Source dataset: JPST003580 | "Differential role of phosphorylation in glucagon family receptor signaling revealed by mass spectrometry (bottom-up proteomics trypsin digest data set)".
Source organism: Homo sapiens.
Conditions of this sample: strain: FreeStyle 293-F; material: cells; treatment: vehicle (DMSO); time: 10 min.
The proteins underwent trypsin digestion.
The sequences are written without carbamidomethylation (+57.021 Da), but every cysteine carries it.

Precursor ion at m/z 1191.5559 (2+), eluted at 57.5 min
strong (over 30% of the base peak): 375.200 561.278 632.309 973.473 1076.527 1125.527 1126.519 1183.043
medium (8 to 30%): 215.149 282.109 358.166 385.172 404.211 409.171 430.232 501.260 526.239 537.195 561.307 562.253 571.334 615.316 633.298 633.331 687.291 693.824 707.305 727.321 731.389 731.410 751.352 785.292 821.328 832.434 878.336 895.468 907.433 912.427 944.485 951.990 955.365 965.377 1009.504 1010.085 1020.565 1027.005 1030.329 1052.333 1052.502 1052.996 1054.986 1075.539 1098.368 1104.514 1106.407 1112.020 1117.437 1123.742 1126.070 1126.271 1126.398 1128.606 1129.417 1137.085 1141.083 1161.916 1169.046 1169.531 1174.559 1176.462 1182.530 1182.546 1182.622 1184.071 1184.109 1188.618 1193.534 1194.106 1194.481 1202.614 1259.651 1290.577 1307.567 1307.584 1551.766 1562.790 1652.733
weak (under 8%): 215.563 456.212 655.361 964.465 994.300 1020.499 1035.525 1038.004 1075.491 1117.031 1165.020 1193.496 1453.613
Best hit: YDSAPATDGSGTALGWTVAWKNN (confidence 99%)
PTMs: none | Molecular formula: C105H152N28O36 | Theoretical neutral mass: 2381.0924 Da | Mass error: +2.0 ppm | Backbone bonds with an ion: 14 of 22 | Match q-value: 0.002 | Measured neutral mass: 2381.097 Da | Order not shown by the fragments: Y1-D2, S3-A4, P5-D8, G11-T12, G15-W16, K21-N22
Interpreted peaks:
375.20  y3
973.47  y19 2+
1183.04  prec-NH3 2+
632.31  y5
561.28  y4
1125.53  b22 2+
832.43  y7
1075.54  y9
1194.48  b13
1053.00  y21 2+ isotope
385.17  int. PATD
731.39  y6
821.33  b8
1307.57  b14
1182.55  prec-H2O 2+
1188.62  y10
1176.46  b13-H2O
965.38  b10
1052.50  y21 2+
358.17  y3-NH3
878.34  b9
1259.65  y11
964.47  y19-H2O 2+
1117.03  b22-NH3 2+